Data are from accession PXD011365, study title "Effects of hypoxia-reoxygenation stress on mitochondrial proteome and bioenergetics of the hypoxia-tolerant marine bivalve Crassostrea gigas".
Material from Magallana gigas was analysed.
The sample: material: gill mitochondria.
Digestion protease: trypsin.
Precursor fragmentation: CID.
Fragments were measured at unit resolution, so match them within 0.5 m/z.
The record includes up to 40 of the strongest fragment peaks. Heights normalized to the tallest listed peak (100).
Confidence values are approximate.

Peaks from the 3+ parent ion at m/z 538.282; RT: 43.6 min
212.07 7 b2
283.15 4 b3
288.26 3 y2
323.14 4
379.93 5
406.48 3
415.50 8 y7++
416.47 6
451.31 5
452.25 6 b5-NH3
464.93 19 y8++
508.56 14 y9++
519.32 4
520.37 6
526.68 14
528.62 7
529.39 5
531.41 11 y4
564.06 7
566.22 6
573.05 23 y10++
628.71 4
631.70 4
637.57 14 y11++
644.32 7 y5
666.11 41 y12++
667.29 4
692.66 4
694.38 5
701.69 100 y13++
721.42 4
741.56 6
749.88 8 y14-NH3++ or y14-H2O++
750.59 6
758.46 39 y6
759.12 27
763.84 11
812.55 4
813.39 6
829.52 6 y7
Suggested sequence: PNAGEESVANIDKLR
Confidence: high, 99%
Modifications: none; Formula: C67H113N21O25; Theoretical neutral mass: 1611.8216 Da; Explained intensity: 67%; Bond coverage: 11 of 14; Neutral mass: 1611.824 Da; Specificity: one end was not made by the enzyme